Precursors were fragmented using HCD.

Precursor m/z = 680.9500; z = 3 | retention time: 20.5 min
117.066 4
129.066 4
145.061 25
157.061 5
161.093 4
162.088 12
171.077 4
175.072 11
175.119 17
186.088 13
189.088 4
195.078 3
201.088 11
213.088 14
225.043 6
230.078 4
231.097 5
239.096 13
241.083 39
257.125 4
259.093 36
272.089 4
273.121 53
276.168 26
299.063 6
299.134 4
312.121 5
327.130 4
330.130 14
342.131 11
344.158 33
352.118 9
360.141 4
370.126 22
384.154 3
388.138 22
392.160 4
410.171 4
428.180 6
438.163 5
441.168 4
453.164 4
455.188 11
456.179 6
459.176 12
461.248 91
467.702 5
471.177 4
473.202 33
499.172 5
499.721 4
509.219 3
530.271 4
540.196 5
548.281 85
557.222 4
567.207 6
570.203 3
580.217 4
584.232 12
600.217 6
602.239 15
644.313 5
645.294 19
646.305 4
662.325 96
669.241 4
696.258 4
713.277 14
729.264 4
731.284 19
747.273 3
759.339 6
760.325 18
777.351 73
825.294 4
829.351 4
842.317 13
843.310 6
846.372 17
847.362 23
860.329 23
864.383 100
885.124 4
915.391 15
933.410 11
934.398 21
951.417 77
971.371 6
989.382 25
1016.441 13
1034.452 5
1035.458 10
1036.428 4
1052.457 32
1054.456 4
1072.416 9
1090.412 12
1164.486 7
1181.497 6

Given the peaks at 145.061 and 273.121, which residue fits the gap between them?
Taking the difference yields 128.060, in agreement with glutamine (Q), residue mass 128.059.

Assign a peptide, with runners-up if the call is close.
1. SGQAEEEEETSSDNSGQTR | 99%

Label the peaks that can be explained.
117.066 -> a2+; 145.061 -> b2+; 157.061 -> internal-SS-H2O; 161.093 -> internal-TS-CO; 171.077 -> internal-TS-H2O; 175.072 -> internal-SS; 175.119 -> y1+; 186.088 -> internal-GQ; 189.088 -> internal-TS; 201.088 -> internal-AE; 213.088 -> internal-ET-H2O; 230.078 -> internal-DN; 231.097 -> internal-ET; 241.083 -> internal-EE-H2O; 257.125 -> internal-GQA; 259.093 -> internal-EE; 273.121 -> b3+; 276.168 -> y2+; 312.121 -> internal-AEE-H2O; 327.130 -> b4-NH3+; 330.130 -> internal-AEE; 342.131 -> internal-EET-H2O; 344.158 -> b4+; 360.141 -> internal-EET; 370.126 -> internal-EEE-H2O; 388.138 -> internal-EEE; 455.188 -> b5-H2O+; 456.179 -> b5-NH3+; 459.176 -> internal-AEEE; 461.248 -> y4+; 467.702 -> y9-NH3++; 473.202 -> b5+; 530.271 -> y5-H2O+; 548.281 -> y5+; 584.232 -> b6-H2O+; 602.239 -> b6+; 644.313 -> y6-H2O+; 645.294 -> y6-NH3+; 662.325 -> y6+; 713.277 -> b7-H2O+; 731.284 -> b7+; 759.339 -> y7-H2O+; 760.325 -> y7-NH3+; 777.351 -> y7+; 842.317 -> b8-H2O+; 843.310 -> b8-NH3+; 846.372 -> y8-H2O+; 847.362 -> y8-NH3+; 860.329 -> b8+; 864.383 -> y8+; 933.410 -> y9-H2O+; 934.398 -> y9-NH3+; 951.417 -> y9+; 971.371 -> b9-H2O+; 989.382 -> b9+; 1034.452 -> y10-H2O+; 1052.457 -> y10+; 1072.416 -> b10-H2O+; 1090.412 -> b10+; 1164.486 -> y11-NH3+; 1181.497 -> y11+

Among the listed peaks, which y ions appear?
y1, y2, y4, y5, y6, y7, y8, y9, y10 and y11.

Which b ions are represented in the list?
b2, b3, b4, b5, b6, b7, b8, b9 and b10.

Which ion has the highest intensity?
mz=864.383; ion=y8+; description=the last 8 residues (SDNSGQTR), charge 1+

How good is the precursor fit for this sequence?
That is an error of +6.4 ppm, since the calculated m/z is 680.9457.